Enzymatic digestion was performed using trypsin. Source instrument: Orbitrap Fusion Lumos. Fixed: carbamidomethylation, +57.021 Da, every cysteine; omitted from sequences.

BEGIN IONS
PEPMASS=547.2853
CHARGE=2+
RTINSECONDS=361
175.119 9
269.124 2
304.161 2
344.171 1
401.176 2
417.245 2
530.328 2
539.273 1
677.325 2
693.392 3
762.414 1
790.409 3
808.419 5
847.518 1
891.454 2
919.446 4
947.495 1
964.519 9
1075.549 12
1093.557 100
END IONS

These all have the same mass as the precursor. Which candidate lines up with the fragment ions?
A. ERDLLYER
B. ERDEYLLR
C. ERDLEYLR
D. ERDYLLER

D, peptide ERDYLLER. b and y ions matched to peaks: 8 for A, 6 for B, 6 for C and 11 for D.

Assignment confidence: near certain, 99%
Interpreted peaks:
- 175.119: y(1)
- 269.124: b(2)-NH3
- 304.161: y(2)
- 401.176: b(3)
- 417.245: y(3)
- 530.328: y(4)
- 677.325: b(5)
- 693.392: y(5)
- 762.414: a(6)
- 790.409: b(6)
- 808.419: y(6)
- 891.454: a(7)
- 919.446: b(7)
- 947.495: y(7)-NH3
- 964.519: y(7)
- 1093.557: precursor